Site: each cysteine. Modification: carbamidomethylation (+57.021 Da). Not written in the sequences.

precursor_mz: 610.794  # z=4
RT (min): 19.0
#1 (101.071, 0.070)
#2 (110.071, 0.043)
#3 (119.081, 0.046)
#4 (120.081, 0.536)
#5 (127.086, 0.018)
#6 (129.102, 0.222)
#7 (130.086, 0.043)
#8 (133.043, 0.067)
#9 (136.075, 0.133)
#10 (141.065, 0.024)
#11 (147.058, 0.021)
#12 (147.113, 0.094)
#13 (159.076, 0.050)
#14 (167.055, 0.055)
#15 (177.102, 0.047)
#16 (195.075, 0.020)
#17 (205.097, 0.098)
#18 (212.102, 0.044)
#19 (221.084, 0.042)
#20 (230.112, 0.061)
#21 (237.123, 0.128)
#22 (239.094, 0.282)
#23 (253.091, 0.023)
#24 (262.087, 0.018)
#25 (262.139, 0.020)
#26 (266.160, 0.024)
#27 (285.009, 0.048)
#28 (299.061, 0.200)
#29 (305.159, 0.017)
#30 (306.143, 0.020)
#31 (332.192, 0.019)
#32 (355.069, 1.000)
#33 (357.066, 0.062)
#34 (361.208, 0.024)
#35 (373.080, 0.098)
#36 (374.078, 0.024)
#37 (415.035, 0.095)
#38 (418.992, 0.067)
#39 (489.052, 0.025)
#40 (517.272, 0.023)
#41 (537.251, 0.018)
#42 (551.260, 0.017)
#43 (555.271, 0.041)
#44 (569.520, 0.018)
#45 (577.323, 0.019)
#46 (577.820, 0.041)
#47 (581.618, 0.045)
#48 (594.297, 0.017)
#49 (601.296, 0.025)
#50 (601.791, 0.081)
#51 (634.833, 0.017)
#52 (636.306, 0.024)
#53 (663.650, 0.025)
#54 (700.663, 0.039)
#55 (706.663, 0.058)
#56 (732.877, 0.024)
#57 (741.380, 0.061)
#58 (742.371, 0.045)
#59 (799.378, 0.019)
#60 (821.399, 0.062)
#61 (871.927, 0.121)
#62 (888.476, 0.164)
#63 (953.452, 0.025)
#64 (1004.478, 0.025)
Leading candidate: FGTQTYTCNVDHKPSNTKVDK [99%]
Modified residues: only the fixed ones
Monoisotopic mass: 2439.1489 Da
Share of listed intensity explained: 39%
From protein: Immunoglobulin heavy constant gamma 2 (IGHG2, P01859)
Organism: Homo sapiens
Order not fixed by the main ion series: F1-G2, Q4-T5, N9-V10, H12-K13, P14-K18
Assignments: F immonium = 120.081 | y1-H2O = 129.102 | y8 = 888.476 | Y immonium = 136.075 | y15 2+ = 871.927 | b2 = 205.097 | y1 = 147.113 | Q immonium = 101.071 | C(cam) immonium = 133.043 | y14 2+ = 821.399 | y13 2+ = 741.380 | a2 = 177.102 | y15 3+ = 581.618 | y1-NH3 = 130.086 | H immonium = 110.071 | y16 2+ = 953.452 | y13-NH3 2+ = 732.877 | y3 = 361.208 | b3 = 306.143 | y2 = 262.139 | y10 2+ = 577.323 | y11 2+ = 634.833

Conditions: Species: Homo sapiens. Fragmentation was carried out by HCD.